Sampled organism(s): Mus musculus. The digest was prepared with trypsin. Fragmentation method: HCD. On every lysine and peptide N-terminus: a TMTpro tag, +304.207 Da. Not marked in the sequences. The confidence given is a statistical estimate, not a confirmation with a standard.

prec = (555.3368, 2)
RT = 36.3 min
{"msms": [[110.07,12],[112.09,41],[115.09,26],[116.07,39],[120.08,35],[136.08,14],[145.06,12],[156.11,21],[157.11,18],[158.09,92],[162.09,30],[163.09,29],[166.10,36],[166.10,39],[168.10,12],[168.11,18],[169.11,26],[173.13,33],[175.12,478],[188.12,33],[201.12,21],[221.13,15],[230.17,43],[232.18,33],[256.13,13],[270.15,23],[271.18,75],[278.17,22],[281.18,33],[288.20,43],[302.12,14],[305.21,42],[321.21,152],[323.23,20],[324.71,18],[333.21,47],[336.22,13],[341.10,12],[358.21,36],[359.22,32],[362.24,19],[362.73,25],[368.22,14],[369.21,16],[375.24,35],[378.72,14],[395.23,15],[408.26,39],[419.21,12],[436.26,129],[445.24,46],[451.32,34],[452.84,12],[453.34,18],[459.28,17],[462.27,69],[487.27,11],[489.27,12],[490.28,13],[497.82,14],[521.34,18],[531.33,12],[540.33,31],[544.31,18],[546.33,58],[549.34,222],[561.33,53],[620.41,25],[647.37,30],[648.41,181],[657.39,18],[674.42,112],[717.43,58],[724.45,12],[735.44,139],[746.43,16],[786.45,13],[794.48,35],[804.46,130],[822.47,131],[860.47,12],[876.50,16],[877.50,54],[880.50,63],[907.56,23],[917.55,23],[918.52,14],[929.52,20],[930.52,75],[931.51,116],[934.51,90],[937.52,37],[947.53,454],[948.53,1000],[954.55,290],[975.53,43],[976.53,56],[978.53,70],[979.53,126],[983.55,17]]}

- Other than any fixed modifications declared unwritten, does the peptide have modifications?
  Negative.

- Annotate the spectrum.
  175.12 [y1]; 288.20 [y2]; 375.24 [y3]; 462.27 [y4]; 561.33 [y5]; 674.42 [y6]; 436.26 [b1]; 549.34 [b2]; 648.41 [b3]; 735.44 [b4]; 822.47 [b5]; 157.11 [y1-H2O]; 158.09 [y1-NH3]; 271.18 [y2-NH3]; 358.21 [y3-NH3]; 445.24 [y4-NH3]; 544.31 [y5-NH3]; 657.39 [y6-NH3]; 531.33 [b2-H2O]; 717.43 [b4-H2O]; 804.46 [b5-H2O]; 917.55 [b6-H2O]; 408.26 [a1]; 521.34 [a2]; 620.41 [a3]; 794.48 [a5]; 546.33 [precursor-H2O++]; 112.09 [immonium R-NH3]; 305.21 [tag ion]

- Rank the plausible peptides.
  MLVSSLR, 99%

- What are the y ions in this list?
  y1, y2, y3, y4, y5 and y6.

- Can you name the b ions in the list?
  b1, b2, b3, b4 and b5.